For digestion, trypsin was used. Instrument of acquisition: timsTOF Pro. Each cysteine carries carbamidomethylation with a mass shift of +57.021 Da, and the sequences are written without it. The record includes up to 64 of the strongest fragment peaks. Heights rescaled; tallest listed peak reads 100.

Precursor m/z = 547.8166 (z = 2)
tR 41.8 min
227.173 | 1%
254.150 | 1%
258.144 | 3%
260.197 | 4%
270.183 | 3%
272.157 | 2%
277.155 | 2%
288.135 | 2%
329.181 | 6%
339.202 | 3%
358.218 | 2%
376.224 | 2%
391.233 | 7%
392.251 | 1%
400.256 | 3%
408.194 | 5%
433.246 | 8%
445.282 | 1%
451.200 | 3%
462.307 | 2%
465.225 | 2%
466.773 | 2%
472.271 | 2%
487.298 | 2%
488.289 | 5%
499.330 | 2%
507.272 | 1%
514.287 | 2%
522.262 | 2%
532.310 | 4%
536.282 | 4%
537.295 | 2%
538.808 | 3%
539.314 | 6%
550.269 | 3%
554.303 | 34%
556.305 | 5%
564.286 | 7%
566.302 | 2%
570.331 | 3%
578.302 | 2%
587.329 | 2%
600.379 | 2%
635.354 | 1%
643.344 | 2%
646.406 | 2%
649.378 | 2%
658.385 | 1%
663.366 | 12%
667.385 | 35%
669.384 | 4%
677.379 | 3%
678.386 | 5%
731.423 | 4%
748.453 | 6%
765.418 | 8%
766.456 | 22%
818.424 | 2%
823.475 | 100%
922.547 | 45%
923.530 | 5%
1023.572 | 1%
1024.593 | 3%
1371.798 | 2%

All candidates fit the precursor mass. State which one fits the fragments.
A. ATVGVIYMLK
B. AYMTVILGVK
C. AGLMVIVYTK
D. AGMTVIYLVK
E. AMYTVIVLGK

Answer: A
The matched b and y ions number 10 for A, 1 for B, 1 for C, 1 for D and 1 for E.

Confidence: 99%
What each peak is: 254.15 b3-H2O; 258.14 internal-TVG; 260.20 y2; 270.18 internal-GVI; 272.16 b3; 277.16 internal-IY; 329.18 b4; 376.22 internal-VIY; 391.23 y3; 408.19 internal-IYM; 433.25 internal-GVIY; 538.81 parent-H2O(2+); 539.31 parent-NH3(2+); 554.30 y4; 667.39 y5; 766.46 y6; 823.48 y7; 922.55 y8; 1023.57 y9